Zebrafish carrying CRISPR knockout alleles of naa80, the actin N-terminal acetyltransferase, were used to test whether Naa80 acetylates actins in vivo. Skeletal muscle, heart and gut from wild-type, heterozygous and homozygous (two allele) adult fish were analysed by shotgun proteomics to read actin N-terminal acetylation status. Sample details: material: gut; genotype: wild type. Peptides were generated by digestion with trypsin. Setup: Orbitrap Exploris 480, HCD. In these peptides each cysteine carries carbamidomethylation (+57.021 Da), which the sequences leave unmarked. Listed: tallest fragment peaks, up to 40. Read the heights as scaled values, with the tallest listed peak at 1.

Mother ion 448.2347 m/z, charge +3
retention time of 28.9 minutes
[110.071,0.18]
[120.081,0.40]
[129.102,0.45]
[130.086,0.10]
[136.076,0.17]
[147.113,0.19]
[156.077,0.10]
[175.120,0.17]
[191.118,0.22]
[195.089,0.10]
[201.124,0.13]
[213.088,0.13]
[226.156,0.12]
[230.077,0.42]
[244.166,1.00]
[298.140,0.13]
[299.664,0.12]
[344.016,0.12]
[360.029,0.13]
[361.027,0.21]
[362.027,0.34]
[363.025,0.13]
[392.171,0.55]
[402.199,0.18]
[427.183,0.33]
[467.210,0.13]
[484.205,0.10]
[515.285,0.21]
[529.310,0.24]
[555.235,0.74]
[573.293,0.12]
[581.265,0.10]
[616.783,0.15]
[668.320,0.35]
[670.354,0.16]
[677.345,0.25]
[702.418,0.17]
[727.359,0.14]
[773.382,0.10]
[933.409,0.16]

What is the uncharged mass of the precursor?
1341.682 Da, where the mass equals 3 times (m/z − 1.00728).

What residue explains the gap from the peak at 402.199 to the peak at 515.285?
For a gap of 113.086, the match is leucine or isoleucine (L/I), with residue mass 113.084.

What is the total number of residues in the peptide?
It contains 13 residues.

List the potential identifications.
KESGLTGPDVDPK (firm, 99%)

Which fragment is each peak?
y1-18 129.102
y1-17 130.086
y1 147.113
y2-18 226.156
y2 244.166
b6-18(2+) 299.664
b4 402.199
int(PDVD) 427.183
b5 515.285
y5 573.293
y7 727.359

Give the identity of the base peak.
Identity of m/z 244.166: y2 - the last 2 residues (PK), charge 1+.

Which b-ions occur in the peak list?
b4 and b5.

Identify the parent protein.
Peroxisomal bifunctional enzyme (ehhadh, Q6NYL3), residues 530 to 542.

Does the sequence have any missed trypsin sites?
After K1; 1 in total.